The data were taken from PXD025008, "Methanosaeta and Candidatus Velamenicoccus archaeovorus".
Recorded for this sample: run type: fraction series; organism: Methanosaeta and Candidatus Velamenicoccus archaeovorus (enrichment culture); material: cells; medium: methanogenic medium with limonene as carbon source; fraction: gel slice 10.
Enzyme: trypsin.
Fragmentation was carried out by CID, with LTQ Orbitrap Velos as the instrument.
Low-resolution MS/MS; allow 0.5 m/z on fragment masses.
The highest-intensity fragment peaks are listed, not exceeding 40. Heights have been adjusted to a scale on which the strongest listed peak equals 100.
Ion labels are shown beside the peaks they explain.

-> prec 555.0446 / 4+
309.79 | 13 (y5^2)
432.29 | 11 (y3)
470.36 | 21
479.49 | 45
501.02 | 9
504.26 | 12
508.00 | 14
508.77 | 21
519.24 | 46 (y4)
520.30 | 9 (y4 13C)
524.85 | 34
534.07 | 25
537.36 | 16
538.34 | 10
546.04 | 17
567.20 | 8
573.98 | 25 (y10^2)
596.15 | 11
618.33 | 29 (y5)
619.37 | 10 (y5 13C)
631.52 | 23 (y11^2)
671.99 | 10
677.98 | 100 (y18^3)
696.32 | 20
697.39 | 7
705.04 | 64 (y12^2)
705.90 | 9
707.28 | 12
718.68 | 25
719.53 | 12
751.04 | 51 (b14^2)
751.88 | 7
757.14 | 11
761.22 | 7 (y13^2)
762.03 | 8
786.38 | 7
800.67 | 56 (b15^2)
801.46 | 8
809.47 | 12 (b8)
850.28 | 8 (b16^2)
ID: VSPELGLIFDPM[Oxidation]KGVVSEQR
Probability correct: 99%
Mods: oxidation on M12
Mass error: -0.8 ppm
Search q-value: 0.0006
Precursor neutral mass: 2216.149 Da
Residues whose order the peaks leave open: V1-S2, P3-L7, P11-G14, E18-R20